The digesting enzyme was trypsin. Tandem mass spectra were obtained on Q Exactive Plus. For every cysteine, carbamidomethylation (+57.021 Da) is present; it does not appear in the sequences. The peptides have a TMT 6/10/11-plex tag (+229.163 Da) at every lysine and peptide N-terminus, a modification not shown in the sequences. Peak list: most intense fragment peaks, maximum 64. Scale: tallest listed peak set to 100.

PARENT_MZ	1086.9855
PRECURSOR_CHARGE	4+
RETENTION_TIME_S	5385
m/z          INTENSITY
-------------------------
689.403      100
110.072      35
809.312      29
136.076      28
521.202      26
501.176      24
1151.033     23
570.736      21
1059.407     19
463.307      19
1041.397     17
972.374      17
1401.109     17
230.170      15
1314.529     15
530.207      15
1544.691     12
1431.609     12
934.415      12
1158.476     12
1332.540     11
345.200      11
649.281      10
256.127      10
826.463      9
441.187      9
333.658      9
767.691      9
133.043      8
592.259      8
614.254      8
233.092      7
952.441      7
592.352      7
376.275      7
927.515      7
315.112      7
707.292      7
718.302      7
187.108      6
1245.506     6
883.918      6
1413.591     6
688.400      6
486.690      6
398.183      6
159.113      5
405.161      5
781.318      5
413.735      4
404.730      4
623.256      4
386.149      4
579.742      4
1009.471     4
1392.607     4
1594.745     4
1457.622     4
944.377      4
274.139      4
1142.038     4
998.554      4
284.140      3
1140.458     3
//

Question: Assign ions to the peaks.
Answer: 376.275 y1, 463.307 y2, 592.352 y3, 689.403 y4, 826.463 y5, 413.735 y5^2, 927.515 y6, 998.554 y7, 883.918 y14^2, 952.441 y15^2, 1009.471 y16^2, 1151.033 y18^2, 767.691 y18^3, 1401.109 y23^2, 934.415 y23^3, 345.200 b1, 592.259 b3, 649.281 b4, 809.312 b5, 972.374 b6, 1059.407 b7, 1158.476 b8, 1245.506 b9, 1332.540 b10, 1431.609 b11, 1544.691 b12, 404.730 y5-H2O^2, 1392.607 y23-NH3^2, 1041.397 b7-H2O, 1140.458 b8-H2O, 1314.529 b10-H2O, 1413.591 b11-H2O, 781.318 a5, 944.377 a6, 159.113 internal SV-CO, 187.108 internal SV, 256.127 internal SVS-H2O, 274.139 internal SVS, 284.140 internal PW, 315.112 internal PGC, 386.149 internal PGCA, 398.183 internal PWN, 501.176 internal PGCAD, 707.292 internal PWNHGD, 110.072 immonium H, 133.043 immonium C(cam), 136.076 immonium Y, 230.170 cleaved tag

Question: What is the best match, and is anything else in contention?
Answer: DSCGCYSVSSVLPGCADPWNHGDTFSCTATHPESK
Est. probability: 99%
Competing matches: none